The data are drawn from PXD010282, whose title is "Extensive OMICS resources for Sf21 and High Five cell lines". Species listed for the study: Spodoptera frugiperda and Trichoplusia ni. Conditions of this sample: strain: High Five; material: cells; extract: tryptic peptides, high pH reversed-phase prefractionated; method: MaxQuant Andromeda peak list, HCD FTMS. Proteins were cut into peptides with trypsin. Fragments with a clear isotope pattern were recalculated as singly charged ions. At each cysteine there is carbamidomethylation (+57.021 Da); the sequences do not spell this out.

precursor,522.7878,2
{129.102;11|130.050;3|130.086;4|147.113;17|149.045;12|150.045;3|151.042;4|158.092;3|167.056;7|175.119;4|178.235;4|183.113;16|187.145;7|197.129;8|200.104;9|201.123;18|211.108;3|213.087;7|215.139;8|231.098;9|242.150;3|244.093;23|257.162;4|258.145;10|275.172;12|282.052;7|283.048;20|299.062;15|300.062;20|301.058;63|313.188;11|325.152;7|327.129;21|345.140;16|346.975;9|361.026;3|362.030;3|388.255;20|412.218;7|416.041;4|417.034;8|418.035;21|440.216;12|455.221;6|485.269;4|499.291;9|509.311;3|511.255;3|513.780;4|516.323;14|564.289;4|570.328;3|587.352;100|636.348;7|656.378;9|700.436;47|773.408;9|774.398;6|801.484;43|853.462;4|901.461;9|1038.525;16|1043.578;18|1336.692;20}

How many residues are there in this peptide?
10 amino acid residues.

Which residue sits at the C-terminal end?
Lysine, symbol K.

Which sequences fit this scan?
GGETIAQLQK 0.99

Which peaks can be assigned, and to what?
129.102 → y1-18
130.086 → y1-17
147.113 → y1
187.145 → int(TI-28)
197.129 → int(TI-18)
200.104 → int(AQ)
213.087 → int(ET-18)
215.139 → int(TI)
231.098 → int(ET)
242.150 → int(QL)
244.093 → b3
257.162 → y2-18
258.145 → y2-17
275.172 → y2
313.188 → int(IAQ)
327.129 → b4-18
345.140 → b4
388.255 → y3
440.216 → b5-18
485.269 → y9-18(2+)
499.291 → y4-17
511.255 → b6-18
513.780 → parent-18(2+)
570.328 → y5-17
587.352 → y5
700.436 → y6
801.484 → y7